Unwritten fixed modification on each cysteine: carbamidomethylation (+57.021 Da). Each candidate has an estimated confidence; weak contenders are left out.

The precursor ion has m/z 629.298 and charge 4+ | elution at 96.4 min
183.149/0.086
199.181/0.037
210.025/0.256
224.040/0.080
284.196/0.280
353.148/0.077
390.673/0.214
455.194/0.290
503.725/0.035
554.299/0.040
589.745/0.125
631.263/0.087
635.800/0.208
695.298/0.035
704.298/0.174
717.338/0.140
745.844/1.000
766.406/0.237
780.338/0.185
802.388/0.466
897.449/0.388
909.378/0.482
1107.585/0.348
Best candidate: RGHNEADEPN(deam)GTQPLMYQQISK
Probability correct: 40%
Annotation: 909.378 = b8; 897.449 = y7; 1107.585 = y9; 455.194 = b8^2+; 766.406 = y6; 390.673 = b7^2+; 780.338 = b7; 704.298 = b13^2+; 589.745 = b11^2+; 631.263 = b12-H2O^2+; 554.299 = y9^2+; 695.298 = b13-H2O^2+; 503.725 = b9^2+

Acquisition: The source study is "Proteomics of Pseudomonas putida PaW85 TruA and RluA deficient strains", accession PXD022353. Sample species: Pseudomonas putida KT2440. Sample details: strain: PaW85 (KT2440 isogenic); material: whole cells; genotype: truA deletion; medium: M9 glucose + casamino acids; time: mid-log phase. The peptides come from proteins digested with trypsin. The instrument used was LTQ Orbitrap XL.